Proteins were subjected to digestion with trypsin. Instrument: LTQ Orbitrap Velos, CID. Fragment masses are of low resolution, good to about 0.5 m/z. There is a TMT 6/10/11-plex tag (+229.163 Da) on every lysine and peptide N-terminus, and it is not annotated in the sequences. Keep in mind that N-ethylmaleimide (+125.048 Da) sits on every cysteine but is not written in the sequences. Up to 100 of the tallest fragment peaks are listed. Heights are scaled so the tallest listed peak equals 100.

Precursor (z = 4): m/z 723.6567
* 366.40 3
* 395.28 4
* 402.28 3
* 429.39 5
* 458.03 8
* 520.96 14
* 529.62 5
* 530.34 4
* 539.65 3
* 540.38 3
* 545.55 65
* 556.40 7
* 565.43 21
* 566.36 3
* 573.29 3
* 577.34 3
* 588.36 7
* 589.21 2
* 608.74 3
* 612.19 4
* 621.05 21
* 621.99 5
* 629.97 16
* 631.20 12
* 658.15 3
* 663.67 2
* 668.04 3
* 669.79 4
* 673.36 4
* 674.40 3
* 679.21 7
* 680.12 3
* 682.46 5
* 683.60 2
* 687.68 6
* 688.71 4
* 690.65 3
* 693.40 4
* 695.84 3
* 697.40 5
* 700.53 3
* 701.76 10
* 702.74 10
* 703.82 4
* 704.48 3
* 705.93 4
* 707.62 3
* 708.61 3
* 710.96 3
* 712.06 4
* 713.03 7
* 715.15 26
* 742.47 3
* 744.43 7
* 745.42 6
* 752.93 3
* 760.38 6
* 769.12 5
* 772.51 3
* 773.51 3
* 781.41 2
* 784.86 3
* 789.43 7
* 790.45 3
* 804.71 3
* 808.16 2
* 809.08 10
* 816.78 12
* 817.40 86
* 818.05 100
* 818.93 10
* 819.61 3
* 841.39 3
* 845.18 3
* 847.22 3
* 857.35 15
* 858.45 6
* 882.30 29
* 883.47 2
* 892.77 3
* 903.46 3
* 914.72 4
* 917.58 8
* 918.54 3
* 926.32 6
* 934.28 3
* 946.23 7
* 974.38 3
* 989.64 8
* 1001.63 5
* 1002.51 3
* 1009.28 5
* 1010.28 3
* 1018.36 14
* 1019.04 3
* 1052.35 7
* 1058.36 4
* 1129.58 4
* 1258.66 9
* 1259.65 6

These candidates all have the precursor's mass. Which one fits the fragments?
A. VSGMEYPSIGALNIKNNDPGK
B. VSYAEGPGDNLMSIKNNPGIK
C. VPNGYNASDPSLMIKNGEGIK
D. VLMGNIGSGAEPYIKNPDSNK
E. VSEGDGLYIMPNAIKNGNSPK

Option D.

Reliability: very strong
Fragment annotation: y3 = 577.34, y5 = 789.43, y6 = 903.46, y10^2 = 817.40, y10^3 = 545.55, y11^2 = 882.30, y14^2 = 989.64, y15^2 = 1018.36, b3 = 573.29, b5 = 744.43, b6 = 857.35, b7^2 = 458.03, b8 = 1001.63, b10 = 1129.58, b10^2 = 565.43, b11^2 = 629.97, b14^2 = 816.78, b11-H2O^2 = 621.05, b11 or b20^2 = 1258.66, y5 iso1 = 790.45, b6 iso1 = 858.45, b8 iso1 = 1002.51